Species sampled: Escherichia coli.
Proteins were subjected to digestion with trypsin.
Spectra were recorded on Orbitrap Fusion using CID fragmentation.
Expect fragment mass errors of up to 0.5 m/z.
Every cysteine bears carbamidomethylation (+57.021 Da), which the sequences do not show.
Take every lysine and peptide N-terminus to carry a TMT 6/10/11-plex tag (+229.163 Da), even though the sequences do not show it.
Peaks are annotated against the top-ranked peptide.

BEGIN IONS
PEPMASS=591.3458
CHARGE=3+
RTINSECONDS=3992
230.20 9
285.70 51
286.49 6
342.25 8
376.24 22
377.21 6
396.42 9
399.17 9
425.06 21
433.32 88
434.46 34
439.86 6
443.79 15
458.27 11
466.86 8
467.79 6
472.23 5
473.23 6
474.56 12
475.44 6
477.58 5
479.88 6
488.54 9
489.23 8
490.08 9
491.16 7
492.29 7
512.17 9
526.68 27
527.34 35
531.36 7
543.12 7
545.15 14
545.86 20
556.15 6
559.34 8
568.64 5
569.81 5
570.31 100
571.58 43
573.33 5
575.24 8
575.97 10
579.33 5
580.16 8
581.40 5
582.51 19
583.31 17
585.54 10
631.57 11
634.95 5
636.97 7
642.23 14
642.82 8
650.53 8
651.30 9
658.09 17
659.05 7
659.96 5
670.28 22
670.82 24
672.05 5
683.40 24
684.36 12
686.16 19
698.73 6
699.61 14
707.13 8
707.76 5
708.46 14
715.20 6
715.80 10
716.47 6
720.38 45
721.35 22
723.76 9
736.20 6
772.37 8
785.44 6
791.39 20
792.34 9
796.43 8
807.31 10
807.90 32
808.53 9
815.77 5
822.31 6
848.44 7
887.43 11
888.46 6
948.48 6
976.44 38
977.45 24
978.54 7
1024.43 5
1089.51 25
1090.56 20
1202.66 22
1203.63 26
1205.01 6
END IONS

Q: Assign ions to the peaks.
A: y1+ (376.24) | y2+ (433.32) | y3+ (570.31) | y3++ (285.70) | y4+ (683.40) | y4++ (342.25) | y5+ (796.43) | y8++ (526.68) | y10++ (658.09) | b2+ (458.27) | b4+ (720.38) | b5+ (791.39) | b6+ (848.44) | b7+ (976.44) | b8+ (1089.51) | b8++ (545.15) | b9+ (1202.66) | b10++ (670.82) | prec-H2O+++ (585.54) | y1+ 13C (377.21) | y2+ 13C (434.46) | y4+ 13C (684.36) | b4+ 13C (721.35) | b5+ 13C (792.34) | b7+ 13C (977.45) | b8+ 13C (1090.56)

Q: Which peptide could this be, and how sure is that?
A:
1) IDFDAGQLIHGK (prob. 99%)